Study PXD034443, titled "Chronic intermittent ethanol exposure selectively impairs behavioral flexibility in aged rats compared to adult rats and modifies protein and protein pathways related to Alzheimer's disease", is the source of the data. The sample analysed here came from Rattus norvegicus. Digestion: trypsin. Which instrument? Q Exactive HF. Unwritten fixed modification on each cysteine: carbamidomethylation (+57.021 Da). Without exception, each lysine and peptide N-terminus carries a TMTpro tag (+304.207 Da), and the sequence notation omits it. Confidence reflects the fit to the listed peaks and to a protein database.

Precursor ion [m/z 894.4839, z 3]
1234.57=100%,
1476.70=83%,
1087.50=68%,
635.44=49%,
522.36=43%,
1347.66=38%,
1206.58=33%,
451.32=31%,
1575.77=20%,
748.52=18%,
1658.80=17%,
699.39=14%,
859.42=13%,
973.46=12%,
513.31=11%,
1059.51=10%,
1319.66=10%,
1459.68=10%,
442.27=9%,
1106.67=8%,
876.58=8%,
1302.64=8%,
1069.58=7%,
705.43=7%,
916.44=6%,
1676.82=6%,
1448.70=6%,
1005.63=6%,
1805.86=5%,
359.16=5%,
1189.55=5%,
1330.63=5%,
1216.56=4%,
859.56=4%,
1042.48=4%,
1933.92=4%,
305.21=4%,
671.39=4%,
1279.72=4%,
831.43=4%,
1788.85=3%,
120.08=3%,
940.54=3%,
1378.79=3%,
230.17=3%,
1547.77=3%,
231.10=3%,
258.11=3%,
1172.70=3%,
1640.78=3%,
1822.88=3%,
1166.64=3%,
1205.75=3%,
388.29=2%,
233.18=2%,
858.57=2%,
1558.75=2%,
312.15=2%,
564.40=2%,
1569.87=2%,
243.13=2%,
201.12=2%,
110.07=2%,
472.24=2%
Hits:
1. HAWCGGNFLEVTEQILAK	99%
Mods: only the fixed ones; Theoretical neutral mass: 2680.4292 Da; Share of listed intensity explained: 91%; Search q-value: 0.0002; Taxon: Rattus norvegicus; Stretches of unproven order: none
Fragment ions:
* 110.07 = imm. H
* 120.08 = imm. F
* 201.12 = internal-VT
* 231.10 = internal-TE
* 243.13 = internal-LE
* 258.11 = internal-EQ
* 305.21 = intact tag
* 359.16 = internal-TEQ
* 442.27 = b1+
* 451.32 = y1+
* 472.24 = internal-TEQI
* 513.31 = b2+
* 522.36 = y2+
* 635.44 = y3+
* 671.39 = a3+
* 699.39 = b3+
* 748.52 = y4+
* 831.43 = a4+
* 859.42 = b4+
* 859.56 = y5-NH3+
* 876.58 = y5+
* 916.44 = b5+
* 973.46 = b6+
* 1005.63 = y6+
* 1059.51 = a7+
* 1087.50 = b7+
* 1106.67 = y7+
* 1205.75 = y8+
* 1206.58 = a8+
* 1216.56 = b8-H2O+
* 1234.57 = b8+
* 1319.66 = a9+
* 1330.63 = b9-NH3+
* 1347.66 = b9+
* 1448.70 = a10+
* 1459.68 = b10-NH3+
* 1476.70 = b10+
* 1547.77 = a11+
* 1558.75 = b11-NH3+
* 1575.77 = b11+
* 1658.80 = b12-H2O+
* 1676.82 = b12+
* 1805.86 = b13+
* 1933.92 = b14+